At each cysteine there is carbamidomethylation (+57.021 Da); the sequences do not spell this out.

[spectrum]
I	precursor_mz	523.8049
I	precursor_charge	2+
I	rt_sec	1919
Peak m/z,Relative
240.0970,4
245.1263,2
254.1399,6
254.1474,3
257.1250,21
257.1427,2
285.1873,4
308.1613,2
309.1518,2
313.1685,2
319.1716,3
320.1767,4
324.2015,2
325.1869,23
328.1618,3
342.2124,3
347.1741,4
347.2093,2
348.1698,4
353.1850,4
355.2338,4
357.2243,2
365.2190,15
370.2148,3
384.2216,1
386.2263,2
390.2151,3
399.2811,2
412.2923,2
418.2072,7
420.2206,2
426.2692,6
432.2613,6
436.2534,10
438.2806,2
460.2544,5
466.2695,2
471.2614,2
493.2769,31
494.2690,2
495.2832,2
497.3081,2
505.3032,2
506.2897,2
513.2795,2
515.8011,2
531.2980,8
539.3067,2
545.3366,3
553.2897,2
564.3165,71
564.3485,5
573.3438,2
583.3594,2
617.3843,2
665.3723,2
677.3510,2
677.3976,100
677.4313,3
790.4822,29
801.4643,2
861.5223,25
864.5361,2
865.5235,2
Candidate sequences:
- ANAIIAGAFAK: near certain, 99%
PTMs: none | Molecular formula: C48H79N13O13 | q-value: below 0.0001 | Protein: GlcG protein (BruAb1_1757, Q57BA9) | Position in protein: 9-19 | Protein's organism: Brucella abortus | Order taken from the database: A1-N2, F9-K11
Fragment ions: b3-17 = 240.0970, b3 = 257.1250, int AGAF = 347.1741, y3-18 = 347.2093, b4-17 = 353.1850, int IIAG = 355.2338, y3 = 365.2190, y4 = 436.2534, b5-17 = 466.2695, y5 = 493.2769, y6 = 564.3165, y7 = 677.3976, y8 = 790.4822, y9 = 861.5223

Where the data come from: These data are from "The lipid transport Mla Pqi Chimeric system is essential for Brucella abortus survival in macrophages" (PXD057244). Biological source: Brucella abortus. Recorded for this sample: material: cell lysate; extract: Strep-tag affinity pull-down of MpcA (MagStrep XT beads). For digestion, trypsin was used. For these measurements the instrument was timsTOF Pro.